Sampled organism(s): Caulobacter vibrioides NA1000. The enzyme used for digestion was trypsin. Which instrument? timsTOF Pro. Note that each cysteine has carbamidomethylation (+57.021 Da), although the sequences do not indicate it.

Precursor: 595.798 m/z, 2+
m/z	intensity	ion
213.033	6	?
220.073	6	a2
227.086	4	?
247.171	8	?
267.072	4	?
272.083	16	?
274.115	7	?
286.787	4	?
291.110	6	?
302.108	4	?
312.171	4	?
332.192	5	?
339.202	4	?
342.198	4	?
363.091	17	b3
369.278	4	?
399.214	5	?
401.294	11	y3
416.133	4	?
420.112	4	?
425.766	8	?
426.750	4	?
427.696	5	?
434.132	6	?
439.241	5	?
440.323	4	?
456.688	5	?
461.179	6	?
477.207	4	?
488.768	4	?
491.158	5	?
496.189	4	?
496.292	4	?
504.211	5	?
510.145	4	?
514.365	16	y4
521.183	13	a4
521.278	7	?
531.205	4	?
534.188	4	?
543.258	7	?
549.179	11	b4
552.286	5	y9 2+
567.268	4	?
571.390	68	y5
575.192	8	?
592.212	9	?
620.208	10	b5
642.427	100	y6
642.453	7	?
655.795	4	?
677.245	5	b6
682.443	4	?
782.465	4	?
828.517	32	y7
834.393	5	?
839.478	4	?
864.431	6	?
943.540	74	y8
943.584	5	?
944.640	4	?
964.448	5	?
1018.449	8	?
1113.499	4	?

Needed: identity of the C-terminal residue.
Arginine, i.e. R.

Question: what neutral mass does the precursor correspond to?
Neutral mass: 1189.581 Da; formula: (m/z − 1.00728) × 2.

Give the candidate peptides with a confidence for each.
- SCDWAGILLR [99%]

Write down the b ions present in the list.
b3, b4, b5 and b6.

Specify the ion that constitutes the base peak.
m/z 642.427 = y6; the last 6 residues (AGILLR), charge 1+.